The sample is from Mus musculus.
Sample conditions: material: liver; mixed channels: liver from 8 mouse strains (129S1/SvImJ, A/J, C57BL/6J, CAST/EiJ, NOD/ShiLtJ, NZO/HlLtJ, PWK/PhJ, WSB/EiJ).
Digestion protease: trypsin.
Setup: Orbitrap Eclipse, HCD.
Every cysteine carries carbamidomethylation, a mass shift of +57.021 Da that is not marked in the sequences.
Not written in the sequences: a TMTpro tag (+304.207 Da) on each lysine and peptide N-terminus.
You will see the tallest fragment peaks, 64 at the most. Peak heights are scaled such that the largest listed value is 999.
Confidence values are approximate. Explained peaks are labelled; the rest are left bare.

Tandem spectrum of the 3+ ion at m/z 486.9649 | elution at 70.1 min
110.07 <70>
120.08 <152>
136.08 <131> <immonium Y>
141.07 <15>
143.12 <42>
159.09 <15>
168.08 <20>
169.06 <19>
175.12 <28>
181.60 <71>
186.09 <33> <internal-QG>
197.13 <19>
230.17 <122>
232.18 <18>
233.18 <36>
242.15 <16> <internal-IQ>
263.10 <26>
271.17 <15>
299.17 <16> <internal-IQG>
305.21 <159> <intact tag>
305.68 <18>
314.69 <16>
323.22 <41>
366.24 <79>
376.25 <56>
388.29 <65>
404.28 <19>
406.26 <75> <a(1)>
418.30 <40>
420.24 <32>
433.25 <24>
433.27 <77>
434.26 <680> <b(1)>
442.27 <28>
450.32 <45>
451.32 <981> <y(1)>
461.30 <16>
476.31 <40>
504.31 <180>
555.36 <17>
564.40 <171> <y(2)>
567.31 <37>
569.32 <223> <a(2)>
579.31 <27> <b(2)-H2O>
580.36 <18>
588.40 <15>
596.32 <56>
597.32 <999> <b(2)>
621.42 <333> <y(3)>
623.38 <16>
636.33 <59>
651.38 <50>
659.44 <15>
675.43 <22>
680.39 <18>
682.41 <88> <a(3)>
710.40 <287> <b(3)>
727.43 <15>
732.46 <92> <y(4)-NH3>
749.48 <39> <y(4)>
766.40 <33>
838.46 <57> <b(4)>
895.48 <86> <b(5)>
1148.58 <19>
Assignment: EYIQGLK
Confidence in the match: high
Modified residues: only the fixed ones
Elemental formula: C55[13C]14H113N11[15N]4O18
Mass error: -0.7 ppm
Matched intensity: 71%
Bond coverage: 6 of 6
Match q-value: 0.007
Protein's organism: Mus musculus
Neutral mass: 1457.873 Da